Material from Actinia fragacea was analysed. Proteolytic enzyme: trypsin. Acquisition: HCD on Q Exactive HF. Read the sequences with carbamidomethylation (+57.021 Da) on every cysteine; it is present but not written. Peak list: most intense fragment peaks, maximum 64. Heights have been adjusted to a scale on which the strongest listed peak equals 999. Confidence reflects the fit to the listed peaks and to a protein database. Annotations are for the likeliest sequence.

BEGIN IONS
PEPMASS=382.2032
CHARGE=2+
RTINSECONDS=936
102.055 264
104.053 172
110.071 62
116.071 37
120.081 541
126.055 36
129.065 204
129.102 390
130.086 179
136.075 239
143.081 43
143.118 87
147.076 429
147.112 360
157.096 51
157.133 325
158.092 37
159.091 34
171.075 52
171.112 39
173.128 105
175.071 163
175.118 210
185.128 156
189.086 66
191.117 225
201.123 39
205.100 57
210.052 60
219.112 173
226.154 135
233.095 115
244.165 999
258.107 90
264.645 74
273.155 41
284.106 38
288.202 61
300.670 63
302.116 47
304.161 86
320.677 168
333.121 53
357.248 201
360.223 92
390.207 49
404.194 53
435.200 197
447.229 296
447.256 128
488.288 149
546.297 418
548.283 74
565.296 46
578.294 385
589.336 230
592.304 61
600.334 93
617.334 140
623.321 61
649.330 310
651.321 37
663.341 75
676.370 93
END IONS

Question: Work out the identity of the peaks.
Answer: [(147.112, "y1"), (244.165, "y2"), (357.248, "y3"), (488.288, "y4"), (589.336, "y5"), (676.370, "y6"), (175.071, "b2"), (129.102, "y1-H2O"), (130.086, "y1-NH3"), (226.154, "y2-H2O"), (258.107, "b3-H2O"), (147.076, "a2"), (104.053, "imm. M")]

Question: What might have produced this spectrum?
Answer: SSTMLPK
How sure: confident

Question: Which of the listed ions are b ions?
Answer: b2.